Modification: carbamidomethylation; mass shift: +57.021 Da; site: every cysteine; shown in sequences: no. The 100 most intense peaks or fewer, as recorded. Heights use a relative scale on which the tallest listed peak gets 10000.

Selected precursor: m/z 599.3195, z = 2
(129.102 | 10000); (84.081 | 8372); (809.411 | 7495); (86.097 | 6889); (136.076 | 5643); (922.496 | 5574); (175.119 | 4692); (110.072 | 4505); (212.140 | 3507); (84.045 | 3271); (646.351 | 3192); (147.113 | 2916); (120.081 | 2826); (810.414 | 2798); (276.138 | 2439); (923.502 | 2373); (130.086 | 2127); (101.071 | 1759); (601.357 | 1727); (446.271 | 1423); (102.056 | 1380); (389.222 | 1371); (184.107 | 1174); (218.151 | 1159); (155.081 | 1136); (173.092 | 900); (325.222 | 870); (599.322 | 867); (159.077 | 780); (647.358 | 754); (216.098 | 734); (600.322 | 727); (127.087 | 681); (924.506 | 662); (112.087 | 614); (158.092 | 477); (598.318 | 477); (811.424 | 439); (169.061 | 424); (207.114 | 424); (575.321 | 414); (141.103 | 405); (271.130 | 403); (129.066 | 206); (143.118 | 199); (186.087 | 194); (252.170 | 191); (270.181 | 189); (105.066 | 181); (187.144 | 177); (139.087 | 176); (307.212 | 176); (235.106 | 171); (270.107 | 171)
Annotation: 175.119 y1, 446.271 y4, 575.321 y5, 646.351 y6, 809.411 y7, 922.496 y8, 276.138 b2, 389.222 b3, 158.092 y1-17, 212.140 b2-64, 325.222 b3-64, 599.322 prec^2, 207.114 int. YA-28, 235.106 int. YA, 84.045 imm. E-18, 84.081 imm. K-17, 86.097 imm. L/I, 102.056 imm. E, 112.087 imm. R-17, 136.076 imm. Y, 647.358 y6 M+1, 810.414 y7 M+1, 811.424 y7 M+2, 923.502 y8 M+1, 924.506 y8 M+2
Possible identities: {"M[Oxidation]KLYAESLAR": 0.99}
Modifications: oxidation on M1; Elemental formula: C52H88N14O16S; Theoretical neutral mass: 1196.6223 Da; Precursor error: +1.8 ppm; Intensity explained: 64%; Bonds covered: 6 of 9; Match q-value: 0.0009; Neutral mass: 1196.624 Da

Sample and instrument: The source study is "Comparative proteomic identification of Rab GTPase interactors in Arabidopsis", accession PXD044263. In terms of species, the sample is from Arabidopsis thaliana. The sample: strain: Col-0; material: roots; treatment: naphthyl acetic acid; dose: 5 µM; time: 3 days after treatment (17 days growth); medium: 0.3x Murashige and Skoog, 1% sucrose, liquid; extract: anti-GFP co-immunoprecipitation of crosslinked microsomes. The proteins had been digested by trypsin. Tandem mass spectra were obtained on Q Exactive.